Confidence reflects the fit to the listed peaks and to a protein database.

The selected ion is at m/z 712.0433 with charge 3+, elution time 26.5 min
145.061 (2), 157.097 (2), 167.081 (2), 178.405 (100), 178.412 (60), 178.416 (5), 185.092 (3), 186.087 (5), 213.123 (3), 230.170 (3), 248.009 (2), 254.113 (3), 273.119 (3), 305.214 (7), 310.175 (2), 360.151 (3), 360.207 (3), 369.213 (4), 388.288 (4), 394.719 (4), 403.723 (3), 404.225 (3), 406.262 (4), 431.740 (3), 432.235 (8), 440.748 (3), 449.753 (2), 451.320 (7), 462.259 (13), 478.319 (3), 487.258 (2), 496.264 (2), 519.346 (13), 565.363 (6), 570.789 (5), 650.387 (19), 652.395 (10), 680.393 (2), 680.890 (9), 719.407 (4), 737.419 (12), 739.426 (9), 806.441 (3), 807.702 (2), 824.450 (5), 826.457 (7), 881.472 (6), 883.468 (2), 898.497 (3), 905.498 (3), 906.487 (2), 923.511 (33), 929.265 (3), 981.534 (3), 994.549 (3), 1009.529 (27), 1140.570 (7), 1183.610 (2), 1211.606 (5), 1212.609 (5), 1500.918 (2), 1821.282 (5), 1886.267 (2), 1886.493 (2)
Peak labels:
- 451.320: y1
- 565.363: y2
- 652.395: y3
- 739.426: y4
- 826.457: y5
- 923.511: y6
- 462.259: y6(2+)
- 994.549: y7
- 406.262: b1
- 519.346: b2
- 650.387: b3
- 737.419: b4
- 824.450: b5
- 881.472: b6
- 1009.529: b7
- 1140.570: b8
- 1211.606: b9
- 905.498: y6-H2O
- 906.487: y6-NH3
- 719.407: b4-H2O
- 806.441: b5-H2O
- 981.534: a7
- 1183.610: a9
- 145.061: internal-SG
- 157.097: internal-PS-CO
- 167.081: internal-PS-H2O
- 185.092: internal-PS
- 186.087: internal-GQ
- 273.119: internal-SGQ
- 360.151: internal-SSGQ
- 305.214: whole tag
- 1212.609: b9 iso1
Peptide call: [+304.2071]-TLMSSGQMAPSSSNK[+304.2071]
Confidence in the match: very strong
Modified residues: a TMTpro tag on the N-terminus and a TMTpro tag on K15
Calculated monoisotopic mass: 2133.1055 Da
Precursor error: +1.2 ppm
Matched intensity: 48%
Residues the ladder does not order: none

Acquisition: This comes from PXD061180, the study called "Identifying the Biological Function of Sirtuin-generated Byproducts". The sample was sourced from Homo sapiens. Sample conditions: strain: HCT116; material: cell lysate; extract: soluble fraction after 48-58 °C heat gradient; multiplexed treatments: water control, O-acetyl-ADP-ribose, ADP-ribose, nicotinamide, NAD, AMP (1 mM each). The digest was prepared with trypsin. These are HCD spectra acquired on Orbitrap Fusion Lumos.